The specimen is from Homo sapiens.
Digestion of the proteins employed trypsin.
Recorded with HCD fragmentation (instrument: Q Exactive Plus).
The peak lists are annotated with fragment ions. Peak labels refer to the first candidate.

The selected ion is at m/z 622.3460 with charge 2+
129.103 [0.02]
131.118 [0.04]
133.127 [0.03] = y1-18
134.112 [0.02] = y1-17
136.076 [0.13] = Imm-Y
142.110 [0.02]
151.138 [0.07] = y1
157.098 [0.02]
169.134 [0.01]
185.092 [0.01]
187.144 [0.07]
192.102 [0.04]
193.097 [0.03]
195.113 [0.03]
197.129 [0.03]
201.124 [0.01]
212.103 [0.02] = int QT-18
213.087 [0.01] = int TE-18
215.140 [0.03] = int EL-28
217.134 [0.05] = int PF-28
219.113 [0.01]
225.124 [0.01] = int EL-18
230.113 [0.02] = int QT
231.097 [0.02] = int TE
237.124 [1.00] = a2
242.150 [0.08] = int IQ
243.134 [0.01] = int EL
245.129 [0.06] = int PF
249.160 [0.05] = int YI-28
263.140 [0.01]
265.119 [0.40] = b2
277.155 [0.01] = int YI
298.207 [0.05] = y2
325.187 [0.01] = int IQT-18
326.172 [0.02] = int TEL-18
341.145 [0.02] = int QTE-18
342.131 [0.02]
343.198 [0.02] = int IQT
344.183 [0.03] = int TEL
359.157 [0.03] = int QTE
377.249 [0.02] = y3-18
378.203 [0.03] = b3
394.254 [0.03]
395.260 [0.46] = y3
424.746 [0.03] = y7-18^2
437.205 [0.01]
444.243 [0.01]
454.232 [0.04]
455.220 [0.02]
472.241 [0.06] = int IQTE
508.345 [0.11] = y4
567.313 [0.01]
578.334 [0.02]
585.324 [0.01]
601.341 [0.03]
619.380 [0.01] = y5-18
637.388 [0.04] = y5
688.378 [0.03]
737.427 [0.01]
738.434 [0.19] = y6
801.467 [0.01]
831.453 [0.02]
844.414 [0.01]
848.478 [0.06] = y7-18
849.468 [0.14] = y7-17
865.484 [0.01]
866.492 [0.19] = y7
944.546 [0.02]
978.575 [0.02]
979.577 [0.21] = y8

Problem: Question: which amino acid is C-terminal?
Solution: Lysine, symbol K.

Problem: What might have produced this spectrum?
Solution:
1) TYIQTELPFK(+4.03) | 99%

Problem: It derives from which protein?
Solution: Protein Wiz (WIZ, O95785), residues 1373 to 1382.